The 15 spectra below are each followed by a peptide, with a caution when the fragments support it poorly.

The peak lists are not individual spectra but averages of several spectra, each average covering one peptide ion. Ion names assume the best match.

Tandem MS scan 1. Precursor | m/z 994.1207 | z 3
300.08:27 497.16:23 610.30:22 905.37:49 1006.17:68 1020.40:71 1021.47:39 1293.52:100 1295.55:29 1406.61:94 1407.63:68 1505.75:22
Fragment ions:
* 610.30 = y5-17
* 905.37 = y7
* 1006.17 = y17^2
* 1020.40 = y8
* 1021.47 = y8 13C
* 1293.52 = y10
* 1406.61 = y11
* 1407.63 = y11 13C
* 1505.75 = y12
Hits:
1) GGNPDSN[+0.9840]TLISDTTTVIC[+57.0215]LDDYHSLDR (30%)
2) GGN[+0.9840]PDSNTLISDTTTVIC[+57.0215]LDDYHSLDR (30%)
Same sequence; the site is what is uncertain.

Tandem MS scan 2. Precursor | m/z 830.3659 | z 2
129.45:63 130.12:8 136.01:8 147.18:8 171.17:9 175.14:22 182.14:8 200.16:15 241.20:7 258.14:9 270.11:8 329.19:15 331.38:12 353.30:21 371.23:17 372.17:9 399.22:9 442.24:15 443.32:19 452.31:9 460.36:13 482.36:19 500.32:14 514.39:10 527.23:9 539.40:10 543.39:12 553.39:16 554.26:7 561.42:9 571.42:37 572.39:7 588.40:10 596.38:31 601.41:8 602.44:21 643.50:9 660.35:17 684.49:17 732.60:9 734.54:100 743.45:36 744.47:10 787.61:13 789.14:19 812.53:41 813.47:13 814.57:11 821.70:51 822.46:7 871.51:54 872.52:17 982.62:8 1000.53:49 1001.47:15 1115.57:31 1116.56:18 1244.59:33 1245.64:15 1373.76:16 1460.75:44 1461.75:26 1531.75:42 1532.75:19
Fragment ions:
* 136.01 = Y immonium
* 175.14 = y1
* 182.14 = b2-18
* 200.16 = b2
* 270.11 = b3-17
* 399.22 = b4-17
* 452.31 = y4
* 527.23 = b5-18
* 539.40 = y5
* 561.42 = b11^2
* 596.38 = y6
* 660.35 = b6
* 743.45 = y7
* 744.47 = y7 13C
* 821.70 = prec-18^2
* 871.51 = y9
* 872.52 = y9 13C
* 982.62 = y10-18
* 1000.53 = y10
* 1001.47 = y10 13C
* 1115.57 = y11
* 1116.56 = y11 13C
* 1244.59 = y12
* 1245.64 = y12 13C
* 1373.76 = y13
* 1460.75 = y14
* 1461.75 = y14 13C
* 1531.75 = y15
* 1532.75 = y15 13C
Hits:
1) KASEEDEGAFGSGGYR (99%)
Cleavages seen: 12 of 15

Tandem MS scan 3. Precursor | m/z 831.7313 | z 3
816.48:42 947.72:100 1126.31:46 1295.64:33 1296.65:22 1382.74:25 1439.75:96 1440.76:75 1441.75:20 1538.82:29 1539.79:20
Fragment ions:
* 816.48 = y6
* 947.72 = y19^2
* 1126.31 = y22^2
* 1295.64 = y11
* 1296.65 = y11 13C
* 1382.74 = y12
* 1439.75 = y13
* 1440.76 = y13 13C
* 1538.82 = y14
* 1539.79 = y14 13C
Hits:
1) IEEEVAAAAAVGSGGFAFHEHHEK (90%)
Cleavages seen: 7 of 23

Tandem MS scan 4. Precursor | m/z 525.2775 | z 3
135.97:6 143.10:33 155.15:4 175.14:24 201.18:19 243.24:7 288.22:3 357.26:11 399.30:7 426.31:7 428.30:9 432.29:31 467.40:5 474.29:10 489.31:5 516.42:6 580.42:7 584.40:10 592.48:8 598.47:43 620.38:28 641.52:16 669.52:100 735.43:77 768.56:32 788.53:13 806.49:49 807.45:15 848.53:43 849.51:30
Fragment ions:
* 175.14 = y1
* 243.24 = b5^2
* 428.30 = b4
* 432.29 = y4
* 467.40 = b5-18
* 516.42 = y5-17
* 580.42 = b6-18
* 598.47 = b6
* 620.38 = y6
* 641.52 = a7
* 669.52 = b7
* 735.43 = y7
* 768.56 = b8
* 788.53 = y8-18
* 806.49 = y8
* 807.45 = y8 13C
Hits:
1) KADIGIAVADSTDAAR (99%)
Cleavages seen: 9 of 15

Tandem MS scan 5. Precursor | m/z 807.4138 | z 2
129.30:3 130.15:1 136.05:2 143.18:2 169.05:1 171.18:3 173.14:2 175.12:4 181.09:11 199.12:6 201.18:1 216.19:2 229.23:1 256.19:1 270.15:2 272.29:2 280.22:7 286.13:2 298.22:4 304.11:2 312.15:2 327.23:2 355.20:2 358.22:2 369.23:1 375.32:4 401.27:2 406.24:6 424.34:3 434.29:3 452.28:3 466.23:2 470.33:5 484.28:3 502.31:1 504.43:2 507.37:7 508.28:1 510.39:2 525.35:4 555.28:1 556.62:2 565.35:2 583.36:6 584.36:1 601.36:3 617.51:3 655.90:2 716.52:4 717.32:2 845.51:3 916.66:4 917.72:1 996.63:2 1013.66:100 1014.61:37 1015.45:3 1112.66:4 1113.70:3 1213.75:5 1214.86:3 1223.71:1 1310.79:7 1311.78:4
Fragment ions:
* 175.12 = y1
* 375.32 = y3
* 484.28 = b5-18
* 507.37 = y9^2
* 583.36 = b6-18
* 584.36 = b6-18 13C
* 601.36 = b6
* 617.51 = y5
* 716.52 = y6
* 717.32 = y6 13C
* 845.51 = y7
* 916.66 = y8
* 917.72 = y8 13C
* 1013.66 = y9
* 1014.61 = y9 13C
* 1112.66 = y10
* 1113.70 = y10 13C
* 1213.75 = y11
* 1214.86 = y11 13C
* 1310.79 = y12
* 1311.78 = y12 13C
Hits:
1) GDMPTVPAEVIESIR (99%)
Cleavages seen: 10 of 14

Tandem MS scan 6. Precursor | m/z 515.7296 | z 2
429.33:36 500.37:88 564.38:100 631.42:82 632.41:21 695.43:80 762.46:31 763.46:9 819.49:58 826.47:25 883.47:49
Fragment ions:
* 564.38 = y5
* 695.43 = y6
* 826.47 = y7
* 883.47 = y8
Hits:
1) FGMMAAQM[+15.9949]K (95%)
Cleavages seen: 4 of 8

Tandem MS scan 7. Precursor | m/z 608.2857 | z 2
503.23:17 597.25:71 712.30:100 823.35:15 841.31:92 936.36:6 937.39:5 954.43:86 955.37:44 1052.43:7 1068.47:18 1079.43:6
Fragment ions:
* 597.25 = y5
* 712.30 = y6
* 823.35 = y7-18
* 841.31 = y7
* 936.36 = y8-18
* 954.43 = y8
* 955.37 = y8 13C
* 1068.47 = y9
Hits:
1) FNLEDTSSFR (99%)
Cleavages seen: 5 of 9

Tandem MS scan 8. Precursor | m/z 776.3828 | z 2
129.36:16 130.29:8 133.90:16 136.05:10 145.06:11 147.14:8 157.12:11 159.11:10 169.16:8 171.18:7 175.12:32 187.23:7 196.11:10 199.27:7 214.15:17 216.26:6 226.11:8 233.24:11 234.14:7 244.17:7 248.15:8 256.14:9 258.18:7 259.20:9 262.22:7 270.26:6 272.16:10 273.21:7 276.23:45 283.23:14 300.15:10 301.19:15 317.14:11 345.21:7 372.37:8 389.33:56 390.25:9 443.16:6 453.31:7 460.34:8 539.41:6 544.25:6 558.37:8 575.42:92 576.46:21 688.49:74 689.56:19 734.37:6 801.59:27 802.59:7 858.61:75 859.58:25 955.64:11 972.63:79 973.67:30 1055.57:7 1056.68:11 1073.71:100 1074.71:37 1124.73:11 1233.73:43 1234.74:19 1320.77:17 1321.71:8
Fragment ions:
* 145.06 = b2
* 157.12 = y1-18
* 159.11 = W immonium
* 175.12 = y1
* 214.15 = b3-18
* 258.18 = y2-18
* 259.20 = y2-17
* 276.23 = y2
* 301.19 = b4-18
* 372.37 = y3-17
* 389.33 = y3
* 390.25 = y3 13C
* 558.37 = y4-17
* 575.42 = y4
* 576.46 = y4 13C
* 688.49 = y5
* 689.56 = y5 13C
* 734.37 = b8-17
* 801.59 = y6
* 802.59 = y6 13C
* 858.61 = y7
* 859.58 = y7 13C
* 955.64 = y8-17
* 972.63 = y8
* 973.67 = y8 13C
* 1055.57 = y9-18
* 1056.68 = y9-17
* 1073.71 = y9
* 1074.71 = y9 13C
* 1233.73 = y10
* 1234.74 = y10 13C
* 1320.77 = y11
* 1321.71 = y11 13C
Hits:
1) GSSSC[+57.0215]TNGLLWLTR (99%)
Cleavages seen: 12 of 13

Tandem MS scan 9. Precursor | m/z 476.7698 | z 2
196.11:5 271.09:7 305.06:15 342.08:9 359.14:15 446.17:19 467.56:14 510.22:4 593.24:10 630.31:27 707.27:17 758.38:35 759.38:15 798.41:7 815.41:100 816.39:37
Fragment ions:
* 305.06 = b3-18
* 342.08 = y3-17
* 359.14 = y3
* 467.56 = prec-18^2
* 630.31 = y6
* 758.38 = y7
* 759.38 = y7 13C
* 798.41 = y8-17
* 815.41 = y8
* 816.39 = y8 13C
Hits:
1) HGQASLAIR (99%)
Cleavages seen: 4 of 8

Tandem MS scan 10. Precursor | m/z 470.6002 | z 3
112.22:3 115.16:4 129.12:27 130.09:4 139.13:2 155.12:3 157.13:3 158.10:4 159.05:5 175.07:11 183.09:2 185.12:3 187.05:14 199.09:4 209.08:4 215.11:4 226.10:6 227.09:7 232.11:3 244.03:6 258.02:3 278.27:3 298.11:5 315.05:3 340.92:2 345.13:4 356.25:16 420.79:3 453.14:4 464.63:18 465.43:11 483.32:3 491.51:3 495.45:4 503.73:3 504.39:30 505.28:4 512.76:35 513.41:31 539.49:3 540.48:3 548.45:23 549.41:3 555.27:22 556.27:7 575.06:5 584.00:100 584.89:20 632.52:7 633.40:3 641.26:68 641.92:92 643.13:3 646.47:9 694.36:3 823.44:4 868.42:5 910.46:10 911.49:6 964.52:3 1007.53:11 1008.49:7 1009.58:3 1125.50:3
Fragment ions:
* 157.13 = y1-18
* 175.07 = y1
* 226.10 = b2-18
* 227.09 = b2-17
* 232.11 = y2
* 244.03 = b2
* 298.11 = b3-17
* 315.05 = b3
* 345.13 = y3
* 356.25 = y6^2
* 420.79 = y7^2
* 483.32 = b5
* 512.76 = y9^2
* 548.45 = y10^2
* 555.27 = y5
* 556.27 = y5 13C
* 584.00 = y11^2
* 641.26 = y12^2
* 910.46 = y8-17
* 911.49 = y8-17 13C
* 1007.53 = y9-17
* 1008.49 = y9-17 13C
Hits:
1) KDAAPSERPILGR (99%)
Cleavages seen: 11 of 12

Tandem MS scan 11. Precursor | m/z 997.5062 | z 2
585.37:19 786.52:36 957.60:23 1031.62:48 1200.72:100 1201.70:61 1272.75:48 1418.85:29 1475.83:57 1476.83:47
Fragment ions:
* 786.52 = y7
* 1200.72 = y11
* 1201.70 = y11 13C
* 1418.85 = y13
* 1475.83 = y14
* 1476.83 = y14 13C
Hits:
1) GYINAGFAGIMLEDQVAPK (60%)

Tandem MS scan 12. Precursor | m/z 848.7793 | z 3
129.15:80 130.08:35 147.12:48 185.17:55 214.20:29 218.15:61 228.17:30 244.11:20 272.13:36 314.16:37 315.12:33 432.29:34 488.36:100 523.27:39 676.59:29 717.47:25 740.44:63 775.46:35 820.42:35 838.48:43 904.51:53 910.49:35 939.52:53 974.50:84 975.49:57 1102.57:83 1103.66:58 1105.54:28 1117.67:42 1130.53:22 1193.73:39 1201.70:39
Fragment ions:
* 129.15 = y1-18
* 147.12 = y1
* 218.15 = y2
* 838.48 = y8
* 939.52 = y9
* 1102.57 = y10
* 1103.66 = y10 13C
* 1117.67 = b12
* 1201.70 = y11
Hits:
1) GDGLGAEIVGTFILVYTVFSATDAK (90%)
Cleavages seen: 7 of 24

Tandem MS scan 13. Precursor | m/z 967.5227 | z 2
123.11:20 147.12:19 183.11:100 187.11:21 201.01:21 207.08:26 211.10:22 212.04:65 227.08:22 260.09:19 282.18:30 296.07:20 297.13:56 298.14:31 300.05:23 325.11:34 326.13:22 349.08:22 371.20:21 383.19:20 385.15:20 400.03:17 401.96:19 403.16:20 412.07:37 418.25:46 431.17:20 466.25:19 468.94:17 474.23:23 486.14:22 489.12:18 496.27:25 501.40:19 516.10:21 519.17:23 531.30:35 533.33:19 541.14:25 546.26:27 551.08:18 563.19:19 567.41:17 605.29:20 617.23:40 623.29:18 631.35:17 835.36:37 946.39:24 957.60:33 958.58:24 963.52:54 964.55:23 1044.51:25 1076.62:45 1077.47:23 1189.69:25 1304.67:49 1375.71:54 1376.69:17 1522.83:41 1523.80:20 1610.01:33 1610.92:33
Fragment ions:
* 147.12 = y1
* 212.04 = b3
* 260.09 = y2
* 297.13 = a4
* 325.11 = b4
* 412.07 = b5
* 418.25 = y4
* 541.14 = b6-18
* 546.26 = y5
* 617.23 = y6
* 835.36 = y8
* 946.39 = y9-17
* 963.52 = y9
* 964.55 = y9 13C
* 1076.62 = y10
* 1077.47 = y10 13C
* 1189.69 = y11
* 1304.67 = y12
* 1375.71 = y13
* 1376.69 = y13 13C
* 1522.83 = y14
* 1523.80 = y14 13C
* 1610.01 = y15
* 1610.92 = y15 13C
Hits:
1) GGPISFADLIQFAAQSALK (99%)
Cleavages seen: 14 of 18

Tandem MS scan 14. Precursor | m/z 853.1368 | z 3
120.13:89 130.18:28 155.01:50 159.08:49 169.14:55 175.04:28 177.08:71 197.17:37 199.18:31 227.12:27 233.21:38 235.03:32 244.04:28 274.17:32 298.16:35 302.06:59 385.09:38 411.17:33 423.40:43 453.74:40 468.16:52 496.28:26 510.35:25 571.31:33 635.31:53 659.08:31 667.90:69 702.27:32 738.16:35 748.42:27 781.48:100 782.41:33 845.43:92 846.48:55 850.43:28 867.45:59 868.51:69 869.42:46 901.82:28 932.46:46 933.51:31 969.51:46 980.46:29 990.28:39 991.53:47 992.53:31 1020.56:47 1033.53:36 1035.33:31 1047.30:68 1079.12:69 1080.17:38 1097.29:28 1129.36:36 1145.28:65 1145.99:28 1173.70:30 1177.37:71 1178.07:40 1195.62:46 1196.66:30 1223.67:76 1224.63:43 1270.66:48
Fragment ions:
* 120.13 = F immonium
* 175.04 = y1
* 177.08 = a2
* 274.17 = a3
* 302.06 = b3
* 496.28 = b9-18^2
* 635.31 = y5
* 667.90 = y12^2
* 748.42 = y6
* 845.43 = y7
* 846.48 = y7 13C
* 901.82 = y16^2
* 932.46 = y8
* 933.51 = y8 13C
* 991.53 = b9-18
* 992.53 = b9-18 13C
* 1033.53 = y9
* 1079.12 = y19^2
* 1177.37 = y21^2
* 1223.67 = b11
* 1224.63 = b11 13C
Hits:
1) GFPVNQLRPTIPGFTSPLSIIM[+15.9949]R (99%)
Cleavages seen: 11 of 22

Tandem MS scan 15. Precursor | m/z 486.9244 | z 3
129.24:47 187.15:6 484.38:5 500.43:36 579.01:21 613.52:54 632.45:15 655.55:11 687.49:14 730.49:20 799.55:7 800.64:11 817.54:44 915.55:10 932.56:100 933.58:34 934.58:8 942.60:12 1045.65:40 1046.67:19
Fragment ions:
* 129.24 = y1-18
* 579.01 = y10-18^2
* 730.49 = y6
* 799.55 = y7-18
* 817.54 = y7
* 915.55 = y8-17
* 932.56 = y8
* 933.58 = y8 13C
* 1045.65 = y9
* 1046.67 = y9 13C
Hits:
1) IGNELDSVHFSLK (90%)
Cleavages seen: 4 of 12

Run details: Sample organism: Zea mays. The fragments were produced by HCD. Fragments were measured at unit resolution, so match them within 0.5 m/z.